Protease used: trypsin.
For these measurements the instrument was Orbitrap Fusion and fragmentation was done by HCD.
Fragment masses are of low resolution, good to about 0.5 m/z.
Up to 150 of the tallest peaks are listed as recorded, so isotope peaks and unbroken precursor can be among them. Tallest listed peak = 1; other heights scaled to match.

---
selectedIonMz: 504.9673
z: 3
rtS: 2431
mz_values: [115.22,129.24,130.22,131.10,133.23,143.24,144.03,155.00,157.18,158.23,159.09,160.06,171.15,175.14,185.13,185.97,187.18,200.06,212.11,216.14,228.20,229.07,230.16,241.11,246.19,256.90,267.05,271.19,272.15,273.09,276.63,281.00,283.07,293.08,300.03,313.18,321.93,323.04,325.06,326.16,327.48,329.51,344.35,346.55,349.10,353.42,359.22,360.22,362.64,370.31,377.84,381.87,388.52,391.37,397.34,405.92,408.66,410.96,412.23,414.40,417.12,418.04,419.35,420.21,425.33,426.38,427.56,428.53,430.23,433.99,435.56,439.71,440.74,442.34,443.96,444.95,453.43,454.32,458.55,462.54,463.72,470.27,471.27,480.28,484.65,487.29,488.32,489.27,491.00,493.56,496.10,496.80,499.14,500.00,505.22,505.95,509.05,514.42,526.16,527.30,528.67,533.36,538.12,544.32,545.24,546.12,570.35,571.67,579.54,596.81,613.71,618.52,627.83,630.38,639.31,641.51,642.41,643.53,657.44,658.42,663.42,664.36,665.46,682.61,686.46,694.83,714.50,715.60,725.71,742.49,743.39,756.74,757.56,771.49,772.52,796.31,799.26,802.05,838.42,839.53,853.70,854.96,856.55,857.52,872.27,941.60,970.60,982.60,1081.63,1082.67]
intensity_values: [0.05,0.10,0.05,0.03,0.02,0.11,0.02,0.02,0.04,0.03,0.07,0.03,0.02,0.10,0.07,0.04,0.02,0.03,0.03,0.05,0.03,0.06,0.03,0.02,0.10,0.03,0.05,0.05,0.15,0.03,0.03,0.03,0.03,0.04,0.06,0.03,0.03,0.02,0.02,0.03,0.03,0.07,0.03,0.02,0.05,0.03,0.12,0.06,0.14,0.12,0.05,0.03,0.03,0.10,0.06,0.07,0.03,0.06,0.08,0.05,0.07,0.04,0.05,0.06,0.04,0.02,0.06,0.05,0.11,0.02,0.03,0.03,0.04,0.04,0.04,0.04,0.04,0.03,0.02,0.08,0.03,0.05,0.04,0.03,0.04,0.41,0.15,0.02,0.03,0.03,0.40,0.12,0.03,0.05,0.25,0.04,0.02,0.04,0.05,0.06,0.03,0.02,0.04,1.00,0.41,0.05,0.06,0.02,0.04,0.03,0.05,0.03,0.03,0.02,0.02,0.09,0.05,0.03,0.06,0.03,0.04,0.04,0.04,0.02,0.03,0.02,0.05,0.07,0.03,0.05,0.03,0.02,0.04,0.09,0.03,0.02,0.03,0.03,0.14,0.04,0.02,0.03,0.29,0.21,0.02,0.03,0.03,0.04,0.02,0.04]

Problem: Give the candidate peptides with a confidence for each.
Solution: KALVTGATGGLGGAIAR (confident, 99%)

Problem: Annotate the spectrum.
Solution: 175.14 y1, 200.06 b2, 246.19 y2, 359.22 y3, 362.64 b8-H2O(2+), 391.37 b9-H2O(2+), 430.23 y4, 487.29 y5, 488.32 y5 M+1, 544.32 y6, 545.24 y6 M+1, 570.35 b6, 641.51 b7, 642.41 b7 M+1, 742.49 b8, 743.39 b8 M+1, 771.49 y9, 772.52 y9 M+1, 838.42 b10-H2O, 839.53 b10-H2O M+1, 856.55 b10

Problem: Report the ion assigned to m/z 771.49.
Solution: The peak at m/z 771.49 comes from y9, that is, the last 9 residues (GGLGGAIAR), charge 1+.

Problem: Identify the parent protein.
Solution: 3-oxoacyl-[acyl-carrier-protein] reductase (fabG, A0A1P8QKX0), residues 8 to 24.

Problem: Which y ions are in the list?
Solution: y1, y2, y3, y4, y5, y6 and y9.

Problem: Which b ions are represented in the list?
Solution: b2, b6, b7, b8 and b10.